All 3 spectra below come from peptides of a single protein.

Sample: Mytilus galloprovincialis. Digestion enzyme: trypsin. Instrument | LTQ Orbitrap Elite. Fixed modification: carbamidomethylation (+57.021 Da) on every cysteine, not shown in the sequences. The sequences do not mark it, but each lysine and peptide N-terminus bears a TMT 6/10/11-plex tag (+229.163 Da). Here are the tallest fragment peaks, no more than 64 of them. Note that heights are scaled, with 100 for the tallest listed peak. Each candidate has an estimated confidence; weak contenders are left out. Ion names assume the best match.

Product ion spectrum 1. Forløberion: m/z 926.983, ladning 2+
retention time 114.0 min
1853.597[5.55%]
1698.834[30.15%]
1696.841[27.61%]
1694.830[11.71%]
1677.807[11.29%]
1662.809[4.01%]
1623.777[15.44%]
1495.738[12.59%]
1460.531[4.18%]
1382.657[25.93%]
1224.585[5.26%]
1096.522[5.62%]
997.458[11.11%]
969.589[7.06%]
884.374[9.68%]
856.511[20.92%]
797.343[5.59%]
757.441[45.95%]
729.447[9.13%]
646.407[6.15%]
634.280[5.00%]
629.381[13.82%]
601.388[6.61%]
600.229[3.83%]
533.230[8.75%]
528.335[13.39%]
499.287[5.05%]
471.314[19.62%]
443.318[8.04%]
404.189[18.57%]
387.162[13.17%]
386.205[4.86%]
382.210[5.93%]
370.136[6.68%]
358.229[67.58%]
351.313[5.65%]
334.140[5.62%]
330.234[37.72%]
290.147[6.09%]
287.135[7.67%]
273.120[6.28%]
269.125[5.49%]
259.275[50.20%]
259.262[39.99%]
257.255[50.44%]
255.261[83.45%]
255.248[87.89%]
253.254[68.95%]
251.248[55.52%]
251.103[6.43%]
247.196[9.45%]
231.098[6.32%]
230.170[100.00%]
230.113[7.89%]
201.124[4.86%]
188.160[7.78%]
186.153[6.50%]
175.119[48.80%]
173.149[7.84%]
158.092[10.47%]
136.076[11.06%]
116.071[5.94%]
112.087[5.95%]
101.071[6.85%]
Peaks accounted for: 175.12 is y1; 290.15 is y2; 404.19 is y3; 533.23 is y4; 634.28 is y5; 797.34 is y6; 884.37 is y7; 997.46 is y8; 1096.52 is y9; 1224.59 is y10; 1382.66 is y12; 1495.74 is y13; 358.23 is b1; 471.31 is b2; 528.34 is b3; 629.38 is b4; 757.44 is b5; 856.51 is b6; 969.59 is b7; 158.09 is y1-NH3; 273.12 is y2-NH3; 387.16 is y3-NH3; 330.23 is a1; 443.32 is a2; 601.39 is a4; 729.45 is a5; 269.13 is internal GTQ-H2O; 287.14 is internal GTQ; 386.21 is internal GTQV; 101.07 is Imm-Q; 112.09 is Imm-R-NH3; 136.08 is Imm-Y; 230.17 is tag ion
What it could be:
- QLGTQVLSYTENDR (99%)

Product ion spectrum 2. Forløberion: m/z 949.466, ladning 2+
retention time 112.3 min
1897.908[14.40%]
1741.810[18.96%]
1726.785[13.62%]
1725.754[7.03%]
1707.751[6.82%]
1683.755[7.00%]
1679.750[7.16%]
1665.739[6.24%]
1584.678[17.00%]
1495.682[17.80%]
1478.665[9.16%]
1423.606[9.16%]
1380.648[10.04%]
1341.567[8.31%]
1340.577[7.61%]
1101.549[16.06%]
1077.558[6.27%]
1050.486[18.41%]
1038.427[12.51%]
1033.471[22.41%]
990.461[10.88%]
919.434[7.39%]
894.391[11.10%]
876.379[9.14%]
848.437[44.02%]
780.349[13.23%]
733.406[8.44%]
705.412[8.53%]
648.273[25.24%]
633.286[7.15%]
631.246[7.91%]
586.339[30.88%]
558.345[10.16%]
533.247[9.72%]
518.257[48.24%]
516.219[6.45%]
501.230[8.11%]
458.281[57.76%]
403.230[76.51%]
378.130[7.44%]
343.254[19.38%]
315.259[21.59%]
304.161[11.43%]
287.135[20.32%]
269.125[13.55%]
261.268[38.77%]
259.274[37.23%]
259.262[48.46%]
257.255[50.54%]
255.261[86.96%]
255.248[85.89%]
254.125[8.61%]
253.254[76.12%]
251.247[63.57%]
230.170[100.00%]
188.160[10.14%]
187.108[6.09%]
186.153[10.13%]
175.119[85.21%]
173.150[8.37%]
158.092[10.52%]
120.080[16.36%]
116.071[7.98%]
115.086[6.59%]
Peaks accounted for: 175.12 is y1; 304.16 is y2; 403.23 is y3; 518.26 is y4; 633.29 is y5; 780.35 is y6; 1050.49 is y8; 343.25 is b1; 458.28 is b2; 586.34 is b3; 733.41 is b4; 848.44 is b5; 158.09 is y1-NH3; 287.14 is y2-NH3; 501.23 is y4-NH3; 919.43 is y7-NH3; 1033.47 is y8-NH3; 1101.55 is b7-NH3; 1478.67 is b10-NH3; 315.26 is a1; 558.35 is a3; 705.41 is a4; 378.13 is internal FDD; 533.25 is internal FDNR; 120.08 is Imm-F; 230.17 is tag ion
What it could be:
- LDQFDNRFDDVER (99%)

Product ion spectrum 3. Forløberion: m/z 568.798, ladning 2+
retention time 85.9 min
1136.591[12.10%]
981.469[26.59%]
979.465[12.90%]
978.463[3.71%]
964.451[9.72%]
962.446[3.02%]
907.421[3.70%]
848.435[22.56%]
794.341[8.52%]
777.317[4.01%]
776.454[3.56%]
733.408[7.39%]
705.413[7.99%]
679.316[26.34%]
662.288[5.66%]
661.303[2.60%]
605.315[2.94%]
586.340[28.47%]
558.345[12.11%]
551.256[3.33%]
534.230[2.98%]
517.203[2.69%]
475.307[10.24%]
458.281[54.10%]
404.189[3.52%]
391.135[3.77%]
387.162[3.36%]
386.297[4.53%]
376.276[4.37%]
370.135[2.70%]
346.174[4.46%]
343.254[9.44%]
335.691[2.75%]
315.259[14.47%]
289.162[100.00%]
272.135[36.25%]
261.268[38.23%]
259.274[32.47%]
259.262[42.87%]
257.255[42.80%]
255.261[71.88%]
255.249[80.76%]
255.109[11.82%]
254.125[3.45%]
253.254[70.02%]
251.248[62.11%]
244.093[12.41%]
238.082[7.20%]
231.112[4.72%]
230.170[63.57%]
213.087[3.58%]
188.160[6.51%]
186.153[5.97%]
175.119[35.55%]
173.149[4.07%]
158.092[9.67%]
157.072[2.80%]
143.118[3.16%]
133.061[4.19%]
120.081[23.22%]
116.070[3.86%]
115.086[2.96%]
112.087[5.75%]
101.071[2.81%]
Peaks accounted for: 175.12 is y1; 289.16 is y2; 404.19 is y3; 551.26 is y4; 679.32 is y5; 794.34 is y6; 343.25 is b1; 458.28 is b2; 586.34 is b3; 733.41 is b4; 848.44 is b5; 158.09 is y1-NH3; 272.14 is y2-NH3; 387.16 is y3-NH3; 534.23 is y4-NH3; 661.30 is y5-H2O; 662.29 is y5-NH3; 777.32 is y6-NH3; 315.26 is a1; 558.35 is a3; 705.41 is a4; 1136.59 is prec; 101.07 is Imm-Q; 112.09 is Imm-R-NH3; 120.08 is Imm-F; 230.17 is tag ion
What it could be:
- LDQFDNR (99%)

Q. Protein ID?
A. Uncharacterized protein (MGAL_10B060635, A0A8B6GB76).

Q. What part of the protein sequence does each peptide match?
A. LDQFDNR (106-112), LDQFDNRFDDVER (106-118), QLGTQVLSYTENDR (189-202).

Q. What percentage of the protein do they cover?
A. Sequence coverage: 27/428 residues, 6%.